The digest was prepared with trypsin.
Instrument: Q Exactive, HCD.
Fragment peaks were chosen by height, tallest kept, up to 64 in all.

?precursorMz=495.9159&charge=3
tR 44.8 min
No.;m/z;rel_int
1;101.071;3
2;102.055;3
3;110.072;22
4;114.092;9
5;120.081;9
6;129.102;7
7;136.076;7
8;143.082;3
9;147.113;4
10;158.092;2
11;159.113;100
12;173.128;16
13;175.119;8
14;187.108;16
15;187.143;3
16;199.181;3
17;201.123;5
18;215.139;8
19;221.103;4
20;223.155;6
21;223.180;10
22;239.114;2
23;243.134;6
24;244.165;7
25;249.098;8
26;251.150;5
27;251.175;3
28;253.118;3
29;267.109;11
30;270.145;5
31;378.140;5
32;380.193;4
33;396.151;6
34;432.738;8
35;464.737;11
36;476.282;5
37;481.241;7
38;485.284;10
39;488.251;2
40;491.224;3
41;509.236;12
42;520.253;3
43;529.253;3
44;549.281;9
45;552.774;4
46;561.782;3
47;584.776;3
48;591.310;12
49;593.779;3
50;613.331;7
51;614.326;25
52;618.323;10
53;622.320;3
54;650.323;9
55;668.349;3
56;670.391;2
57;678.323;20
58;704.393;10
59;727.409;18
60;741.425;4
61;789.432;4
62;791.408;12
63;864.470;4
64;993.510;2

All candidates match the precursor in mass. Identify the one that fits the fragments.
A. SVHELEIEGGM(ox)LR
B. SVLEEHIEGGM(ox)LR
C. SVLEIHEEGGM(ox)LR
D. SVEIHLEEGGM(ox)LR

Candidate B.

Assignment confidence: 99%
Assignments: [(159.113, "a2"), (614.326, "y6-CH4SO"), (110.072, "imm H"), (678.323, "y6"), (727.409, "y7-CH4SO"), (187.108, "b2"), (509.236, "internal-LEEH"), (791.408, "y7"), (464.737, "y8++"), (267.109, "internal-EH"), (485.284, "y5-CH4SO"), (618.323, "y11-CH4SO++"), (650.323, "y11++"), (549.281, "y5"), (432.738, "y8-CH4SO++"), (249.098, "internal-EH-H2O"), (215.139, "internal-LE-CO"), (175.119, "y1"), (396.151, "internal-EEH"), (243.134, "internal-LE"), (223.155, "internal-HI-CO"), (378.140, "internal-EEH-H2O"), (251.150, "internal-HI"), (864.470, "y8-CH4SO"), (380.193, "internal-EHI"), (584.776, "y10-H2O++"), (520.253, "y9-H2O++"), (102.055, "imm E"), (593.779, "y10++"), (529.253, "y9++"), (561.782, "y10-CH4SO++"), (993.510, "y9-CH4SO"), (239.114, "internal-EH-CO"), (158.092, "y1-NH3")]